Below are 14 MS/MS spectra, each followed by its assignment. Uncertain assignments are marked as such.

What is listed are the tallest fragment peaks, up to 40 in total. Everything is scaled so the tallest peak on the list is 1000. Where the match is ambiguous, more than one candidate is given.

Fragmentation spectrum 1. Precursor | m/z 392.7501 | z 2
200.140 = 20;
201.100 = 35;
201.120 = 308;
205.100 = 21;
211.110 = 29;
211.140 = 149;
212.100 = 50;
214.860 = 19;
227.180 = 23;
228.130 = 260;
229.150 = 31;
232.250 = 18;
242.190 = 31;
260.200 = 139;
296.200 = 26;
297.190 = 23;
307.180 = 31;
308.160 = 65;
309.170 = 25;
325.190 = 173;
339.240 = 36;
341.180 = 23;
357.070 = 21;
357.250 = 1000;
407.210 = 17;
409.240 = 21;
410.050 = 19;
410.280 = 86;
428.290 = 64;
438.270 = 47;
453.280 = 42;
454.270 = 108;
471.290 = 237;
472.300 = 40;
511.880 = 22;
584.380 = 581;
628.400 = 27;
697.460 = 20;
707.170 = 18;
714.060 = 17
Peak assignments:
y2 +LK	260.200
y3 +P	357.250
y4 +N	471.290
y5 +L	584.380
y6 +L	697.460
b2 +SL	201.120
y3-H2O	339.240
y4-H2O	453.280
y4-NH3	454.270
b3-H2O	296.200
internal LLNP	438.270
Suggested sequence: SLLNPLK (prob. 0.99)
Bond coverage: 5 of 6
Residues the ladder does not order: L6-K7

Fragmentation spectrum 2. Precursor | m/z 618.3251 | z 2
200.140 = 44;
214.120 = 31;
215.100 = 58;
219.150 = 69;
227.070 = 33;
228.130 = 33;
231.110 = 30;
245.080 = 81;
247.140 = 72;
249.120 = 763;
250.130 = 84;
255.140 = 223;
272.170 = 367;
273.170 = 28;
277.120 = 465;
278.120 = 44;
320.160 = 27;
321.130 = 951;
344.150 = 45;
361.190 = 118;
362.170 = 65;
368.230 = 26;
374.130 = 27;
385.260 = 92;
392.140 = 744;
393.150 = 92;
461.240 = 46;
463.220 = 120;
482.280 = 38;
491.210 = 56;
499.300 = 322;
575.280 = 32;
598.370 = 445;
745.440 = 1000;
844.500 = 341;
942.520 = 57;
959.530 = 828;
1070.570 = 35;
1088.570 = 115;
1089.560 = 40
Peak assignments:
y2 +PR	272.170
y3 +I	385.260
y4 +N	499.300
y5 +V	598.370
y6 +F	745.440
y7 +V	844.500
y8 +D	959.530
y9 +E	1088.570
b2 +FE	277.120
b3 +D	392.140
b4 +V	491.210
y3-NH3	368.230
y4-NH3	482.280
y8-NH3	942.520
y9-H2O	1070.570
b3-H2O	374.130
a2	249.120
a4	463.220
internal VN	214.120
internal DVF	362.170
internal DVFV	461.240
Suggested sequence: FEDVFVNIPR (prob. 0.99)
Bond coverage: 8 of 9
From protein: NADH dehydrogenase [ubiquinone] 1 alpha subcomplex subunit 9, mitochondrial (Ndufa9, Q5BK63)
Taxon: Rattus norvegicus
Residues the ladder does not order: P9-R10

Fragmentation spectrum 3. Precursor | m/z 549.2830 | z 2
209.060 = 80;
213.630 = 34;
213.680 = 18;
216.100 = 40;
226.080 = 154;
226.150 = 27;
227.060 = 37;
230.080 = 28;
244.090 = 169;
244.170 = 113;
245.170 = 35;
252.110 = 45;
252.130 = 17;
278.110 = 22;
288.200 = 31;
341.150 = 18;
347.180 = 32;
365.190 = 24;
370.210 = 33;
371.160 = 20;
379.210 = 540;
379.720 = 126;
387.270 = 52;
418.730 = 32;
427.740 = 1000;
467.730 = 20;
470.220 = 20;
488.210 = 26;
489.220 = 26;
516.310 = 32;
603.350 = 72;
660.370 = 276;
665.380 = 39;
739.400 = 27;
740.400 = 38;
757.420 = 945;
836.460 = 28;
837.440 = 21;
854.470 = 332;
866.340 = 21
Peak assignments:
y2 +LR	288.200
y3 +V	387.270
y4 +E	516.310
y5 +S	603.350
y6 +G	660.370
y7 +P	757.420
y7++	379.210
y8 +P	854.470
y8++	427.740
b2 +EN	244.090
b3 +P	341.150
y7-H2O	739.400
y7-NH3	740.400
y7-H2O++	370.210
y8-H2O	836.460
y8-NH3	837.440
y8-H2O++	418.730
b2-H2O	226.080
a2	216.100
internal PGSEV	470.220
Suggested sequence: ENPPGSEVLR (prob. 0.99)
Bond coverage: 7 of 9
From protein: Serum paraoxonase/arylesterase 1 (Pon1, P55159)
Taxon: Rattus norvegicus
Residues the ladder does not order: E1-N2, L9-R10

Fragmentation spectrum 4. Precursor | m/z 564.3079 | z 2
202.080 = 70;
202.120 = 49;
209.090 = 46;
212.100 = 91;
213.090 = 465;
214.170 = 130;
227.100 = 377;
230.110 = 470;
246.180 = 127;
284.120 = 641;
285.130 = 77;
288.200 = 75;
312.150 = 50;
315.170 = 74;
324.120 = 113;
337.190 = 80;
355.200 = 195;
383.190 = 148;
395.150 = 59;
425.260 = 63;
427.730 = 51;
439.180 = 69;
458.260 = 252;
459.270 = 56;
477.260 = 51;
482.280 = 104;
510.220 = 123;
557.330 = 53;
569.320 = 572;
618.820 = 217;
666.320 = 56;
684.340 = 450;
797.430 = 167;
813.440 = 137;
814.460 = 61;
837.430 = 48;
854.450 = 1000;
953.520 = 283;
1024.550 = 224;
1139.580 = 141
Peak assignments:
y2 +VK	246.180
y4 +PD	458.260
y5 +V	557.330
y8 +GAQ	813.440
b2 +NS	202.080
b3 +L	315.170
Suggested sequence: NSLGAQVPDVK (prob. 0.75)

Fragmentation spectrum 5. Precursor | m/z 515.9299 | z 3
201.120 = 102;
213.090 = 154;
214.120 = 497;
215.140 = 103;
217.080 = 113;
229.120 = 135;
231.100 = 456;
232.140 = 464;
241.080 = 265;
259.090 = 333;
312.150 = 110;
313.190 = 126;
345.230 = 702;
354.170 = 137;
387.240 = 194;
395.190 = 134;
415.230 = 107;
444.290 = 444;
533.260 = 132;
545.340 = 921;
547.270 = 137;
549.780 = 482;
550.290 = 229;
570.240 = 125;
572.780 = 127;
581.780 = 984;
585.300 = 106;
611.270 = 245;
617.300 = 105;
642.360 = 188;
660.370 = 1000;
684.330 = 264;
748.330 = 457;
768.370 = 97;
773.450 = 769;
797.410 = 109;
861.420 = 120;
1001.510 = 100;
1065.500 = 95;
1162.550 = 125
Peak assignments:
y3 +M[+15.9949]TK	395.190
y5 +TD	611.270
y6 +H	748.330
y7 +I	861.420
y9 +GF	1065.500
y9++	533.260
y10 +P	1162.550
y10++	581.780
y11++ +A	617.300
b2 +NV	214.120
b3 +V	313.190
y5-CH4SO	547.270
y6-CH4SO	684.330
y7-CH4SO	797.410
y9-CH4SO	1001.510
y10-CH4SO++	549.780
y10-H2O++	572.780
y11-CH4SO++	585.300
Suggested sequence: NVVAPGFIHTDM[+15.9949]TK (prob. 0.99)
Bond coverage: 8 of 13
From protein: 3-oxoacyl-[acyl-carrier-protein] reductase (Cbr4, Q7TS56)
Taxon: Rattus norvegicus
Residues the ladder does not order: N1-V2, G6-F7, T10-D11, M12-K14

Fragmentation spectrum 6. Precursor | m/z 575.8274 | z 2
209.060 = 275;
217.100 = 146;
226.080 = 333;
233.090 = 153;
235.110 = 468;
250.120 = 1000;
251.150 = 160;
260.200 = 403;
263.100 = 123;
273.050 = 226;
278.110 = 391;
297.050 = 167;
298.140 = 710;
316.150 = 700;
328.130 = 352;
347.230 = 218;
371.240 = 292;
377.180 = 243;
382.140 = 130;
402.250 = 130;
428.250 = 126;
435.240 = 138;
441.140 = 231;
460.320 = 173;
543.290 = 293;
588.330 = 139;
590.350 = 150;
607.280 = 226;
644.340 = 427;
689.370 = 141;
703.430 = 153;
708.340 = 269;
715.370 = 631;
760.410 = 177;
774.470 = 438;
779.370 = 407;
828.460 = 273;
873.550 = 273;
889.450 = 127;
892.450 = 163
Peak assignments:
y3 +LSK	347.230
y6 +SGV	590.350
y7 +L	703.430
y8 +A	774.470
y9 +V	873.550
b2 +NY	278.110
b3 +V	377.180
b5-H2O	543.290
a2	250.120
Suggested sequence: NYVALSGVLSK (prob. 0.99)
Bond coverage: 5 of 10
From protein: Alpha-methylacyl-CoA racemase (Amacr, P70473)
Taxon: Rattus norvegicus
Residues the ladder does not order: N1-Y2, S6-V8, L9-K11

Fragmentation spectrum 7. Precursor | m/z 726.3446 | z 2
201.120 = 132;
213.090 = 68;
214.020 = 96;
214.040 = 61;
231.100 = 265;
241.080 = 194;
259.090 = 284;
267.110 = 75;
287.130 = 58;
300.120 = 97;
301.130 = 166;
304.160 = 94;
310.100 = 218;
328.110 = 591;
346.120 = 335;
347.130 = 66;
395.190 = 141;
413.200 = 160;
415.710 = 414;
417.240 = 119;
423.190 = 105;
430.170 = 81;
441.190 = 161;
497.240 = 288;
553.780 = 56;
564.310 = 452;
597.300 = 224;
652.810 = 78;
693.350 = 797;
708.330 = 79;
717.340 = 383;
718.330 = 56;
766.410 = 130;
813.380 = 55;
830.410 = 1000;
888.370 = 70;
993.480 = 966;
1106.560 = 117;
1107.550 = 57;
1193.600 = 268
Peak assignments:
y2 +ER	304.160
y3 +L	417.240
y4 +F	564.310
y5 +E	693.350
y6 +H	830.410
y6++	415.710
y7 +Y	993.480
y7++	497.240
y8 +I	1106.560
y8++	553.780
y9 +S	1193.600
y9++	597.300
b2 +EE	259.090
b3 +S	346.120
b7	888.370
y2-NH3	287.130
y6-NH3	813.380
y10-H2O++	652.810
b2-H2O	241.080
b3-H2O	328.110
b4-H2O	441.190
a2	231.100
precursor-H2O++	717.340
internal SI	201.120
internal YH	301.130
internal YHE	430.170
Suggested sequence: EESIYHEFLER (prob. 0.99)
Bond coverage: 8 of 10
From protein: Aldehyde dehydrogenase X, mitochondrial (Aldh1b1, Q66HF8)
Taxon: Rattus norvegicus
Residues the ladder does not order: E10-R11

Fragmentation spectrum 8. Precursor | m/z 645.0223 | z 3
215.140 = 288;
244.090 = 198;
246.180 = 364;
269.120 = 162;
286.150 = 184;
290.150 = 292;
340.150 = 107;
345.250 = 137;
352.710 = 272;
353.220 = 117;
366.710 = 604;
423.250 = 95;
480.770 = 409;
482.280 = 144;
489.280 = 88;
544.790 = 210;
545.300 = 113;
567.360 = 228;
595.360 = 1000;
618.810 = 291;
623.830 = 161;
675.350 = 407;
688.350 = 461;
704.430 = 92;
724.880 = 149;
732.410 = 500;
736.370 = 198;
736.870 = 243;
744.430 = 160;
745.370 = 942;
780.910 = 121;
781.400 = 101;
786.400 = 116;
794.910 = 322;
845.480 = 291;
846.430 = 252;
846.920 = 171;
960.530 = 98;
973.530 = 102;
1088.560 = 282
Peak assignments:
y2 +VK	246.180
y3 +V	345.250
y7	744.430
y8 +T	845.480
y9 +Q	973.530
y10 +D	1088.560
b2 +ER	286.150
b4 +PV	482.280
b5 +I	595.360
b6 +H	732.410
b6++	366.710
b7++ +I	423.250
b8 +D	960.530
b8++	480.770
b9++ +Q	544.790
b11++ +TG	623.830
b12++ +E	688.350
b13++ +N	745.370
b14++ +V	794.910
b2-NH3	269.120
b13-H2O++	736.370
b13-NH3++	736.870
b14-NH3++	786.400
a5	567.360
Suggested sequence: ERPVIHIDQTGENVVVK (prob. 0.99)
Bond coverage: 13 of 16
From protein: Amine oxidase [flavin-containing] B (Maob, P19643)
Taxon: Rattus norvegicus
Residues the ladder does not order: E1-R2, P3-V4, V16-K17

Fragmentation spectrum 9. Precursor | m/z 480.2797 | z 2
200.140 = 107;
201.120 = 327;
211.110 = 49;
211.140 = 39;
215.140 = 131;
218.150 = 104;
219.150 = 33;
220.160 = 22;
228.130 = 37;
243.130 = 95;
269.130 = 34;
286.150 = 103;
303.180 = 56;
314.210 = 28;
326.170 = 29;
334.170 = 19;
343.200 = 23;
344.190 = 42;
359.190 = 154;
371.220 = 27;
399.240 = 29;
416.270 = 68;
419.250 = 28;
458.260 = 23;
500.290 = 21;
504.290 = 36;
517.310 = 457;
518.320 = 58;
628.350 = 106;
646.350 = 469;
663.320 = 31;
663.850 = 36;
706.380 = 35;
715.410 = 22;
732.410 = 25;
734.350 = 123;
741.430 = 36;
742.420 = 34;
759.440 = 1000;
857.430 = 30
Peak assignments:
y2 +QR	303.180
y4 +TL	517.310
y5 +E	646.350
y6 +L	759.440
b2 +SI	201.120
b3 +L	314.210
y2-NH3	286.150
y3-NH3	399.240
y4-NH3	500.290
y5-H2O	628.350
y6-H2O	741.430
y6-NH3	742.420
y6-H2O++	371.220
internal TL	215.140
internal TLQ	343.200
Suggested sequence: SILETLQR (prob. 0.98)
Bond coverage: 4 of 7
From protein: NADH dehydrogenase [ubiquinone] flavoprotein 2, mitochondrial (Ndufv2, P19234)
Taxon: Rattus norvegicus
Residues the ladder does not order: S1-I2, T5-L6, Q7-R8

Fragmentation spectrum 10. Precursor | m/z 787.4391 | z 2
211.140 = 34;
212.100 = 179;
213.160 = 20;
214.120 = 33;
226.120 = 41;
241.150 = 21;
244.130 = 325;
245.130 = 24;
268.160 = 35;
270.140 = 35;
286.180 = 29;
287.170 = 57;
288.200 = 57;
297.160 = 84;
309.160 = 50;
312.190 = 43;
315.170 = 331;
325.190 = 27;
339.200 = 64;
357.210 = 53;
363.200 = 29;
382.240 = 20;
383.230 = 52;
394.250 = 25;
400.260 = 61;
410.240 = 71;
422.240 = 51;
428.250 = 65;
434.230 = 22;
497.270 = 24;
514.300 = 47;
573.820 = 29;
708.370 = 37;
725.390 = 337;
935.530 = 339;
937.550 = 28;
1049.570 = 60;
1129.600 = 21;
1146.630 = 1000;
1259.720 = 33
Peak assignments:
y2 +IR	288.200
y4 +PE	514.300
y6 +PN	725.390
y8 +PI	935.530
y9 +N	1049.570
y10 +P	1146.630
y10++	573.820
y11 +L	1259.720
b3 +TAA	244.130
b4 +A	315.170
b5 +L	428.250
y4-NH3	497.270
y6-NH3	708.370
y10-NH3	1129.600
b3-H2O	226.120
b4-H2O	297.160
b5-H2O	410.240
a4	287.170
a5	400.260
internal AAA	214.120
internal LPN	325.190
internal LPNP	422.240
Suggested sequence: TAAALPNPIPNPEIR (prob. 0.99)
Bond coverage: 8 of 14
From protein: Aldehyde dehydrogenase X, mitochondrial (Aldh1b1, Q66HF8)
Taxon: Rattus norvegicus
Residues the ladder does not order: T1-A3, P8-I9, P10-N11, P12-E13, I14-R15

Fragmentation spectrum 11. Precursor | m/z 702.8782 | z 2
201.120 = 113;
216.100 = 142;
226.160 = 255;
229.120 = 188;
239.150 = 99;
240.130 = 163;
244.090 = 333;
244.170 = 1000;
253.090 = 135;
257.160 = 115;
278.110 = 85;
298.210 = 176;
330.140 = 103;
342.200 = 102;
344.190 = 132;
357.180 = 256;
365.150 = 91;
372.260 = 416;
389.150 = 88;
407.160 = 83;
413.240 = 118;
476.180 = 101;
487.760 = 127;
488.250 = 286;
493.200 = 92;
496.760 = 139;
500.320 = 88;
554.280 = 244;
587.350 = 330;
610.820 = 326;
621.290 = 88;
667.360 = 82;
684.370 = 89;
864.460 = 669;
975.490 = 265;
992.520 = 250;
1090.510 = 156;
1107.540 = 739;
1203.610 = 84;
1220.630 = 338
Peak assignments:
y2 +PK	244.170
y3 +K	372.260
y4 +Q	500.320
y5 +S	587.350
y7 +YN	864.460
y8 +Q	992.520
y8++	496.760
y9 +D	1107.540
y9++	554.280
y10 +L	1220.630
y10++	610.820
y11++ +L	667.360
b3 +ALL	298.210
b4 +D	413.240
y6-NH3	684.370
y6-H2O++	342.200
y8-NH3	975.490
y8-H2O++	487.760
y8-NH3++	488.250
y9-NH3	1090.510
y10-NH3	1203.610
internal SQ	216.100
internal LD	229.120
internal QK	257.160
internal NSQ	330.140
internal LDQ	357.180
internal DQY	407.160
Suggested sequence: ALLDQYNSQKPK (prob. 0.99)
Bond coverage: 9 of 11
From protein: Catalase (Cat, P04762)
Taxon: Rattus norvegicus
Residues the ladder does not order: Y6-N7, P11-K12

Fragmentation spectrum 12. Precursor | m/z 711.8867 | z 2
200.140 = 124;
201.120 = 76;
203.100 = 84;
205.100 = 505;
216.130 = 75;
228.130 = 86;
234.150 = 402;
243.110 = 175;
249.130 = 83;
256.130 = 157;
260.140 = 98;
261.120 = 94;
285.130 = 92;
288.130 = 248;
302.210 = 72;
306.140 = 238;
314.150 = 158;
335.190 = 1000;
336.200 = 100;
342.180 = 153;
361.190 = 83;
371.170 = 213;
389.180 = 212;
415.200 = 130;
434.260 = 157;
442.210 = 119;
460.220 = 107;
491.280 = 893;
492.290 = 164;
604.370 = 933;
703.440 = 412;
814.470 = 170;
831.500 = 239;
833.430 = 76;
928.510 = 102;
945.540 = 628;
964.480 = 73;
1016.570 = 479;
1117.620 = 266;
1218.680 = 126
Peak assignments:
y3 +TSK	335.190
y4 +V	434.260
y5 +G	491.280
y6 +L	604.370
y7 +V	703.440
y8 +Q	831.500
y9 +N	945.540
y10 +A	1016.570
y11 +T	1117.620
y12 +T	1218.680
b2 +GF	205.100
b3 +T	306.140
y2-H2O	216.130
y8-NH3	814.470
y9-NH3	928.510
b3-H2O	288.130
b4-H2O	389.180
b5-H2O	460.220
internal NQ	243.110
internal NQV	342.180
Suggested sequence: GFTTANQVLGVTSK (prob. 0.99)
Bond coverage: 10 of 13
From protein: Microsomal triglyceride transfer protein large subunit (Mttp, D4A1W8)
Taxon: Rattus norvegicus
Residues the ladder does not order: G1-F2, T12-K14

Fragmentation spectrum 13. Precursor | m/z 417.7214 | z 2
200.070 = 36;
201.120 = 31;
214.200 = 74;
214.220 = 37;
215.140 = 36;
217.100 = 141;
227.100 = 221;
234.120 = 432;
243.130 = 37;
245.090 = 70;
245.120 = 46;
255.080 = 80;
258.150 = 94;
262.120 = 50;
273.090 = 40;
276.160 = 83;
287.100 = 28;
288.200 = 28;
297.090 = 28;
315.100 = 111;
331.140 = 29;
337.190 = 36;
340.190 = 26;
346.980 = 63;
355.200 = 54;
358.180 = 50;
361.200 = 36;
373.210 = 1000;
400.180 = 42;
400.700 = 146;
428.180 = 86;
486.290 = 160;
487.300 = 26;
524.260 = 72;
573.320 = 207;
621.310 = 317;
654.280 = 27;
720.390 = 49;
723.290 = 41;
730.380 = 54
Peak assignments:
y2 +EK	276.160
y3 +P	373.210
y4 +L	486.290
y5 +S	573.320
y6 +F	720.390
b2 +NF	262.120
y2-H2O	258.150
y3-H2O	355.200
b2-NH3	245.090
b3-H2O	331.140
a2	234.120
Suggested sequence: NFSLPEK (prob. 0.99)
Bond coverage: 5 of 6
Residues the ladder does not order: E6-K7

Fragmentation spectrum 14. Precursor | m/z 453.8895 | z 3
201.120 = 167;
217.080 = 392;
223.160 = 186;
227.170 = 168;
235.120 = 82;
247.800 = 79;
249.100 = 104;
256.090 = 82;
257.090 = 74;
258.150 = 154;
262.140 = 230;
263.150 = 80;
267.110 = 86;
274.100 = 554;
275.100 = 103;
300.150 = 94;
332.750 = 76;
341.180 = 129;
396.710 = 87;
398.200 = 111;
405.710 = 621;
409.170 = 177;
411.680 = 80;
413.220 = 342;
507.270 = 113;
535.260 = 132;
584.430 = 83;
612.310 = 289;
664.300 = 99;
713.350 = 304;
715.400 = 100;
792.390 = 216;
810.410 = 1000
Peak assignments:
y3 +HEK	413.220
y5 +AQ	612.310
y6 +T	713.350
y7 +P	810.410
y7++	405.710
b2 +LS	201.120
y2-H2O	258.150
y4-H2O++	262.140
y7-H2O	792.390
y7-H2O++	396.710
internal SE	217.080
internal HE-H2O	249.100
internal HE	267.110
internal PTAQ	398.200
internal PTAQH	535.260
internal PTAQHE	664.300
Suggested sequence: LSEGYPTAQHEK (prob. 0.90)
Bond coverage: 5 of 11
From protein: Very long-chain specific acyl-CoA dehydrogenase, mitochondrial (Acadvl, P45953)
Taxon: Rattus norvegicus
Residues the ladder does not order: L1-S2, E3-Y5, A8-Q9, H10-K12

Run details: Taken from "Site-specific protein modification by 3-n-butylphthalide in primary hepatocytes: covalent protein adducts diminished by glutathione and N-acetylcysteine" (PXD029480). Sample source (organism): Rattus norvegicus. Proteolysis was carried out with trypsin. Recorded on Q Exactive HF-X.